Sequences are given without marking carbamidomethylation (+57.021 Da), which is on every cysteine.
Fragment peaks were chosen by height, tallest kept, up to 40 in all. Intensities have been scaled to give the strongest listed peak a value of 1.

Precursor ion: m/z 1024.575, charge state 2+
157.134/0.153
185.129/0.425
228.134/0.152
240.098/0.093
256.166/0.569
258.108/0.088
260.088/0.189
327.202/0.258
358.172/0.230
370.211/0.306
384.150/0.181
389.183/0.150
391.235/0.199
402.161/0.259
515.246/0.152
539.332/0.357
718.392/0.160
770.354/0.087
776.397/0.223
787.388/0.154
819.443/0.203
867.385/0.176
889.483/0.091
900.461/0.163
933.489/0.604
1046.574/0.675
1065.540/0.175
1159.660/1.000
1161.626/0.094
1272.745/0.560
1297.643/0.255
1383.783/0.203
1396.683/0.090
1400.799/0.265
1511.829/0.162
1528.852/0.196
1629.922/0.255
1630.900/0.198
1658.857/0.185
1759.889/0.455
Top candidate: IAAYTQQIIINTSEELLK
Certainty: 90%
Other contenders: -
Theoretical neutral mass: 2047.1201 Da
Explained intensity: 62%
Source protein: Ryanodine receptor (RyR, Q24498)
Protein positions: 3444-3461
Residues whose order the peaks leave open: I1-A2, S13-K18
Peak identities:
y10	1159.660
y9	1046.574
y8	933.489
b3	256.166
y11	1272.745
b2	185.129
int QQI	370.211
y12	1400.799
y14	1629.922
int TQQ	358.172
b7	776.397
y7	819.443
y12-NH3	1383.783
y13	1528.852
y13-NH3	1511.829
y6	718.392
a2	157.134
int IN	228.134
b8	889.483

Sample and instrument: Biological source: Drosophila melanogaster. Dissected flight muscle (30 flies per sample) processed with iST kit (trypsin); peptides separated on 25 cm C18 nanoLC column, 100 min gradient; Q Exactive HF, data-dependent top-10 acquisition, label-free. The sample: material: flight muscle. The protease here was trypsin. Acquisition: HCD on Q Exactive HF.